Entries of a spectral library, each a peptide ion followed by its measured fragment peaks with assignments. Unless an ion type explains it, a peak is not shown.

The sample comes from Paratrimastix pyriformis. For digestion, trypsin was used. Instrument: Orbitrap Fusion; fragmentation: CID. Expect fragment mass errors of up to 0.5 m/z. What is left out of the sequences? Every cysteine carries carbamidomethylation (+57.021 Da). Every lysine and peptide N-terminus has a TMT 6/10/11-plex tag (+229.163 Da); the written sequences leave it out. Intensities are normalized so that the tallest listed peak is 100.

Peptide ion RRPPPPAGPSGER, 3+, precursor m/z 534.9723
ion at 175.26, 9 y(1)
ion at 434.29, 10 y(9)++ or b(11)+++
ion at 482.77, 18 y(10)++
ion at 521.07, 18 b(8)-H2O++
ion at 529.27, 100 parent-H2O+++
ion at 542.36, 3 b(2)
ion at 650.51, 6 b(11)++
ion at 714.95, 42 b(12)++
ion at 770.34, 7 y(8)
ion at 1061.57, 4 y(11)
Certainty: 99%

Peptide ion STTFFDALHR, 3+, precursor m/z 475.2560
ion at 175.17, 14 y(1)
ion at 213.19, 8 y(3)++
ion at 248.85, 21 y(4)++
ion at 306.28, 22 y(5)++
ion at 312.19, 39 y(2)
ion at 370.70, 8 y(6)-H2O++
ion at 379.75, 44 y(6)++
ion at 407.40, 17 b(5)++
ion at 425.31, 40 y(3)
ion at 453.17, 19 y(7)++
ion at 464.95, 8 b(6)++
ion at 469.29, 79 parent-H2O+++
ion at 496.39, 52 y(4)
ion at 497.31, 7 y(4) isotope
ion at 500.40, 9 b(7)++
ion at 501.23, 17 b(3)-H2O
ion at 502.30, 7 b(3)-H2O isotope
ion at 519.23, 65 b(3)
ion at 520.41, 7 b(3) isotope
ion at 611.29, 82 y(5)
ion at 612.39, 11 y(5) isotope
ion at 625.37, 17 b(9)++
ion at 666.35, 100 b(4)
ion at 667.35, 13 b(4) isotope
ion at 758.36, 31 y(6)
ion at 813.41, 11 b(5)
ion at 928.45, 11 b(6)
ion at 999.59, 8 b(7)
Certainty: 99%